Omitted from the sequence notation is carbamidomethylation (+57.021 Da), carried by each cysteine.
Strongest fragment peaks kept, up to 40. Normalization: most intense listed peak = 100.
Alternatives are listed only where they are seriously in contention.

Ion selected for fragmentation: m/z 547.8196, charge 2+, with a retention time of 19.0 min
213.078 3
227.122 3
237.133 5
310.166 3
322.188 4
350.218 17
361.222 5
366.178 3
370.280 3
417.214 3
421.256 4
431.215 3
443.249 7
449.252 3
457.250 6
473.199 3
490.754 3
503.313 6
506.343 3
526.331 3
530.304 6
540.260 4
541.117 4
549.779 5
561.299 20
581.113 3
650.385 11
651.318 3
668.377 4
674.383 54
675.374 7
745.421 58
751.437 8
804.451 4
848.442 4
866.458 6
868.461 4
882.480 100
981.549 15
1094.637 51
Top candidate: LVHALAESVR
Match confidence: 99%
Mods: none; Elemental formula: C48H83N15O14; Calculated mass: 1093.6244 Da; Mass error: +0.2 ppm; Share of listed intensity explained: 73%; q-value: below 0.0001; Protein: Tryptophan synthase alpha chain (trpA, Q57AF2); Protein's organism: Brucella abortus; Measured neutral mass: 1093.625 Da; Order not fixed by the main ion series: A6-E7, S8-R10
Peak annotations:
internal VH 237.133
internal HAL 322.188
b3 350.218
y3 361.222
b4 421.256
y5 561.299
y6 674.383
y7 745.421
y8 882.480
y9 981.549
parent 1094.637

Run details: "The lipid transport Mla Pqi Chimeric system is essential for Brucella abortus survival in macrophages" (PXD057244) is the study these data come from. Origin (species): Brucella abortus. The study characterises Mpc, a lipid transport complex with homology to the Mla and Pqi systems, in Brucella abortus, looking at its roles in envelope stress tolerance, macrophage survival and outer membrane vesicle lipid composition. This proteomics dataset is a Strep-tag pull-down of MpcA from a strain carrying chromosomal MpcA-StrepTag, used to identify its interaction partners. Sample conditions: material: cell lysate; extract: Strep-tag affinity pull-down of MpcA (MagStrep XT beads). The proteins underwent trypsin digestion. The instrument was timsTOF Pro.